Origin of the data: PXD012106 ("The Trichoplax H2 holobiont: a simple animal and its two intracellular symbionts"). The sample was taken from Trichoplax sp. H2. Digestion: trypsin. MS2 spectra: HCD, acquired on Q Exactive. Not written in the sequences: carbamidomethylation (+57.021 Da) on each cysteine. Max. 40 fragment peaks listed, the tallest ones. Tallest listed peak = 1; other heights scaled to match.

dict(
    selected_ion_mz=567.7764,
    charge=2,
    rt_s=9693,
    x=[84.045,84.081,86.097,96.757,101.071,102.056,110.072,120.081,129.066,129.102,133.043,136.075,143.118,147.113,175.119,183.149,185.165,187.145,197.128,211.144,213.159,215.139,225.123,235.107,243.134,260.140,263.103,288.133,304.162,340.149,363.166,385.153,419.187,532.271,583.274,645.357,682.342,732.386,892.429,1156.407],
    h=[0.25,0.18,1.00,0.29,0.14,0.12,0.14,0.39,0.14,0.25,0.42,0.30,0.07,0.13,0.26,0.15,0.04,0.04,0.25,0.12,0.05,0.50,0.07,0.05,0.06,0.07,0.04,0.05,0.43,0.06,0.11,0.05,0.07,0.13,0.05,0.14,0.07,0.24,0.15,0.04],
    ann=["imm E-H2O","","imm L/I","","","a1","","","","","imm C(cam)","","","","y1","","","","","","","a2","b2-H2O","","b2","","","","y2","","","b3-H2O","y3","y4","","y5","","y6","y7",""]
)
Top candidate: EICSLLDER
Confidence: very strong, 99%
PTMs: only the fixed ones; Error: -0.4 ppm; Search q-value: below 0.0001; Protein match: Myosin motor domain-containing protein (TRIADDRAFT_49825, B3RJX2); Protein positions: 443-451; Neutral mass: 1133.538 Da; Order taken from the database: E1-I2